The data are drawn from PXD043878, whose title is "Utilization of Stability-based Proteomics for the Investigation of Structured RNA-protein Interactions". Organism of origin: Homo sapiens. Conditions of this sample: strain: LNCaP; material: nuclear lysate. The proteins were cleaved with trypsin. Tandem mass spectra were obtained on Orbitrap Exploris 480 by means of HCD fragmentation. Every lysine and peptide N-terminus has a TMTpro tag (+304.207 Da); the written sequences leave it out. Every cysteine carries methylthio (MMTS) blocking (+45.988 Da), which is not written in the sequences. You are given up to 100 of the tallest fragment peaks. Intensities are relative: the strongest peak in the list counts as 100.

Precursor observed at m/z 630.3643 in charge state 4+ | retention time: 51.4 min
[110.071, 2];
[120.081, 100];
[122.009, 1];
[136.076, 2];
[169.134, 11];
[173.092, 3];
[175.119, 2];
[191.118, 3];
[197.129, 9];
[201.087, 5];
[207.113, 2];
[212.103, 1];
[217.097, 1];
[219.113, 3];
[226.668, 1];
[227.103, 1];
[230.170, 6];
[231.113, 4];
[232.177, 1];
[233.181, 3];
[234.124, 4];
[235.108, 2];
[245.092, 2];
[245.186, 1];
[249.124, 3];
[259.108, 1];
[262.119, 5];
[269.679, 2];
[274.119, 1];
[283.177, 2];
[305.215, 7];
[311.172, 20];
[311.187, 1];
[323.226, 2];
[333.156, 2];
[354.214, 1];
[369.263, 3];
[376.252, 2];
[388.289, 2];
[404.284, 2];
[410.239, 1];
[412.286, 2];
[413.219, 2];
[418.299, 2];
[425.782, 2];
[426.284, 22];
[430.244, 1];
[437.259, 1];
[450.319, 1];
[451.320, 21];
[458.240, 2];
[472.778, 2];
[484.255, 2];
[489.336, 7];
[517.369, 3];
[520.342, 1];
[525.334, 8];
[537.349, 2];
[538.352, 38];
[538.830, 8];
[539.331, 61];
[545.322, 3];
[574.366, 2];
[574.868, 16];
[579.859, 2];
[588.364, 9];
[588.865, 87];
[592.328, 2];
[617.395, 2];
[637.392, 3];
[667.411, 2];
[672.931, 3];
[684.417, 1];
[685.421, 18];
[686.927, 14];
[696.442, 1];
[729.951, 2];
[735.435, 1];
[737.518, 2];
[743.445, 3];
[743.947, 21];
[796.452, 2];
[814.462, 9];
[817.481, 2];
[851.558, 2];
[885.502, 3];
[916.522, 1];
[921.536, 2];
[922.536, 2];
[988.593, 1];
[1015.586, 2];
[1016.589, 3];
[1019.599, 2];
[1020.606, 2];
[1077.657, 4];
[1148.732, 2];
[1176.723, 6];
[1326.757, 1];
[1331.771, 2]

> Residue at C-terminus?
K, lysine.

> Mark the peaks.
120.081 -> immonium F, 169.134 -> internal VP-CO, 173.092 -> internal AE-CO, 191.118 -> internal FA-CO, 197.129 -> internal VP, 201.087 -> internal AE, 207.113 -> internal FS-CO, 212.103 -> internal NP, 217.097 -> internal FS-H2O, 219.113 -> internal FA, 227.103 -> internal PE, 234.124 -> internal NF-CO, 235.108 -> internal FS, 262.119 -> internal NF, 269.679 -> y2 2+, 305.215 -> intact tag, 311.172 -> internal PVN, 333.156 -> internal NFA, 369.263 -> b1 2+, 410.239 -> internal VPVN, 426.284 -> b2 2+, 451.320 -> y1, 458.240 -> internal PVNF, 520.342 -> y2-H2O, 538.352 -> y2, 539.331 -> b4 2+, 579.859 -> b5-H2O 2+, 588.865 -> b5 2+, 637.392 -> b6 2+, 667.411 -> y3-H2O, 685.421 -> y3, 686.927 -> b7 2+, 735.435 -> b8-NH3 2+, 737.518 -> b1, 743.947 -> b8 2+, 796.452 -> y4-H2O, 814.462 -> y4, 817.481 -> b9 2+, 851.558 -> b2, 885.502 -> y5, 1077.657 -> b4, 1148.732 -> a5, 1176.723 -> b5

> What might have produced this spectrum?
KNPEVPVNFAEFSK
Assignment confidence: 99%